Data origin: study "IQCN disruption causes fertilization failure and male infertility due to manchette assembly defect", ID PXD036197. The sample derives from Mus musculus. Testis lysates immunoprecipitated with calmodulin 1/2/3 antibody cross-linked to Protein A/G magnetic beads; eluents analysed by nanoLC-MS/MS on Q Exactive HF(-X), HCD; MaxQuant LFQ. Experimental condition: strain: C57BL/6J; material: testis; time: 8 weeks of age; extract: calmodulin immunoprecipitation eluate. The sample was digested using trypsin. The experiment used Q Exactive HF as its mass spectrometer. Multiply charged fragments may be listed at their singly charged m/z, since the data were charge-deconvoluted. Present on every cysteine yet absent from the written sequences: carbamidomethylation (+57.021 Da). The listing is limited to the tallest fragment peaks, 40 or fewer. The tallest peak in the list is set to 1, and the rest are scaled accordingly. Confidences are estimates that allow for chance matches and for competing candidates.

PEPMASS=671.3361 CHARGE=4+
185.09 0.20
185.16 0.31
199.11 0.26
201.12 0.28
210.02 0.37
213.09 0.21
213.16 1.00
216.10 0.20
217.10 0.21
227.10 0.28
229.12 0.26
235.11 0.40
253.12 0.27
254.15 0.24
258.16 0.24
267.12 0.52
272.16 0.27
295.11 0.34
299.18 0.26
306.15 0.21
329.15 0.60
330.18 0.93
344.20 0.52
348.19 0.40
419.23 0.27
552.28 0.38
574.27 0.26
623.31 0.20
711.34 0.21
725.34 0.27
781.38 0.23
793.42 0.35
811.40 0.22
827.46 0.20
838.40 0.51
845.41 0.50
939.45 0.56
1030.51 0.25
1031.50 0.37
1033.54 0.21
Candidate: QTPVHGLEWIGAIDPETGGTAYNQK (60%)
Precursor neutral mass: 2681.315 Da
Annotated peaks: 552.28 y4; 623.31 y5; 781.38 y7; 838.40 y8; 939.45 y9; 1030.51 b20^2; 574.27 y11-H2O^2; 213.09 b2-NH3; 845.41 b8-NH3; 1031.50 b9-NH3; 299.18 a3; 216.10 internal TGG